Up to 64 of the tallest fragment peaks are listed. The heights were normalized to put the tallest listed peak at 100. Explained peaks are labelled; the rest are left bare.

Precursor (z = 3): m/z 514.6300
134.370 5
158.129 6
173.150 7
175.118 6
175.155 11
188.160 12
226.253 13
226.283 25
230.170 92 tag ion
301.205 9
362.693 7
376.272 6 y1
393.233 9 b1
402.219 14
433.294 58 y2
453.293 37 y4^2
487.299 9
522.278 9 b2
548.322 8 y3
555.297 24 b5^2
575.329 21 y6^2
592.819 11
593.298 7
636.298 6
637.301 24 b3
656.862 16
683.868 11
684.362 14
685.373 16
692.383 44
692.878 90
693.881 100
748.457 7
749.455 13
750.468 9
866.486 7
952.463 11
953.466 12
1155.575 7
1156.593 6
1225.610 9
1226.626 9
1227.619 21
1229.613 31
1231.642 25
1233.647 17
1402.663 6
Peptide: [TMT6plex]-YEDK[TMT6plex]DGK[TMT6plex], 0.99
Elemental formula: C60[13C]12H115N12[15N]3O21 | Precursor mass error: -1.5 ppm | Precursor neutral mass: 1540.868 Da | Stretches of unproven order: none

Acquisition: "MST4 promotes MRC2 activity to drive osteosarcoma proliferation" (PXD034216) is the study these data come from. The sample was sourced from Homo sapiens. Sample conditions: strain: SaOS-2; material: osteosarcoma cells; tmt mix: MST4 overexpression and empty vector control, three replicates each. Proteins were cut into peptides with trypsin. Spectra were recorded on Orbitrap Fusion using HCD fragmentation.